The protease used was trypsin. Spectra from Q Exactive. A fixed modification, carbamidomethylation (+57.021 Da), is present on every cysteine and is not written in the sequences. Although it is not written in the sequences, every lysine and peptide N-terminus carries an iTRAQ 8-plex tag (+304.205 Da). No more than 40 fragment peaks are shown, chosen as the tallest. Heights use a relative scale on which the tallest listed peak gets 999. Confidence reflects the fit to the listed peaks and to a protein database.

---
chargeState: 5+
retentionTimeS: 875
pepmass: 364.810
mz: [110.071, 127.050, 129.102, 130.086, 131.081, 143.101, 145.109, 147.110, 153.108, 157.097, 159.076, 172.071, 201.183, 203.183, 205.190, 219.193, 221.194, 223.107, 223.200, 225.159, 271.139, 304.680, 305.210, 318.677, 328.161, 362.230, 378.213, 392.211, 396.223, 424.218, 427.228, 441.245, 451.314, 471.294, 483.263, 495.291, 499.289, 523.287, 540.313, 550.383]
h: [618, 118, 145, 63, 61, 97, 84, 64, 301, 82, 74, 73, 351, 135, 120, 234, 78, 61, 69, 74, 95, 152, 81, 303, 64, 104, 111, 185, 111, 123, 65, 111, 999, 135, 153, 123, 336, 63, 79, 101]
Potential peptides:
#1 GHHFLSITGDK, probability 0.98
Mods: only the fixed ones
Chemical formula: C68[13C]14H130N22[15N]2O22
Calculated monoisotopic mass: 1819.0202 Da
Bond coverage: 5 of 10
Organism: Ctenopharyngodon idella
Neutral mass: 1819.014 Da
Order taken from the database: L5-D10
Peaks accounted for: 451.314 -> y1, 441.245 -> y9+++, 362.230 -> b1, 499.289 -> b2, 318.677 -> b3++, 392.211 -> b4++, 483.263 -> b6-H2O++, 471.294 -> a2, 131.081 -> TG-CO internal, 159.076 -> TG internal, 110.071 -> immonium H, 305.210 -> whole tag